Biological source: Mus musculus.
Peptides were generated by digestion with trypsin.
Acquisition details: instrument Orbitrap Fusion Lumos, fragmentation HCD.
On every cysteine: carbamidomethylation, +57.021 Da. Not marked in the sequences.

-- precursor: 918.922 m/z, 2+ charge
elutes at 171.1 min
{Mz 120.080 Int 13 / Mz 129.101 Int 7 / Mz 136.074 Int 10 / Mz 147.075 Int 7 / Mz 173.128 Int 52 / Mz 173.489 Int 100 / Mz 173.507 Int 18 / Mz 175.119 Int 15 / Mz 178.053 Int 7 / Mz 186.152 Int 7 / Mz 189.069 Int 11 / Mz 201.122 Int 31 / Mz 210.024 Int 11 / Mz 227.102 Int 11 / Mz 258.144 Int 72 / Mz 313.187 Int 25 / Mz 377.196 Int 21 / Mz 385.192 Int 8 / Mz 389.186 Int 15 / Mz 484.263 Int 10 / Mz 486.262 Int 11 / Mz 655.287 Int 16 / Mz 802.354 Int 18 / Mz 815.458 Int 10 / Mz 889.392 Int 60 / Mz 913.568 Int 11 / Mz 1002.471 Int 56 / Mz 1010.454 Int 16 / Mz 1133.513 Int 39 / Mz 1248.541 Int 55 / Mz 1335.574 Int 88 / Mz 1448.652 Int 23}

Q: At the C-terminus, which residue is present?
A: The residue is arginine (R).

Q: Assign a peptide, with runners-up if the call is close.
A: TVGMLSN[Deamidated]MISFYDMAR
How sure: 99%

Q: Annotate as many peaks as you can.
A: {"imm(F)": 120.080, "imm(Y)": 136.074, "a2": 173.128, "y1": 175.119, "int GM": 189.069, "b2": 201.122, "b3": 258.144, "y3": 377.196, "b4": 389.186, "b5-18": 484.263, "y5": 655.287, "y6": 802.354, "y7": 889.392, "y8": 1002.471, "y9": 1133.513, "y10": 1248.541, "y11": 1335.574, "y12": 1448.652}

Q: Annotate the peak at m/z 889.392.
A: mz=889.392; ion=y7; description=the last 7 residues (SFYDMAR), charge 1+

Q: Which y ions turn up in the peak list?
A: y1, y3, y5, y6, y7, y8, y9, y10, y11 and y12.